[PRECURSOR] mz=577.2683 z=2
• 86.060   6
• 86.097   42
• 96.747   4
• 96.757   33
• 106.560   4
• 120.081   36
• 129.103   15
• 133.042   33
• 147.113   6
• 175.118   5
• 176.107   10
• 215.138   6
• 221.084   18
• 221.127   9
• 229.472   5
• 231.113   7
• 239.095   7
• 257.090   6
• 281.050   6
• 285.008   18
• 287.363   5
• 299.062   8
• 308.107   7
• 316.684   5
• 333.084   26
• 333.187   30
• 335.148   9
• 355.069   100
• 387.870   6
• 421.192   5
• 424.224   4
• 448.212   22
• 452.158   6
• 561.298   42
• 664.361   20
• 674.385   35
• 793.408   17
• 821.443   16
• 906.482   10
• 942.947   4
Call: GDC(+57.02)FILDTGR
P(correct): 99%
Mods: carbamidomethylation on C3
Theoretical neutral mass: 1152.5234 Da
Share of listed intensity explained: 45%
Bonds covered: 6 of 9
Observed mass: 1152.522 Da
Matched peaks: L/I immonium (86.10); F immonium (120.08); C(cam) immonium (133.04); y_1 (175.12); b_3 (333.08); y_3 (333.19); internal C(+57.02)FI (421.19); y_4 (448.21); y_5 (561.30); y_6 (674.39); y_7 (821.44)

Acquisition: Sampled organism(s): Trichoplax sp. H2. The sample: material: whole animals. The enzyme used for digestion was trypsin. Spectra were recorded on Q Exactive using HCD fragmentation.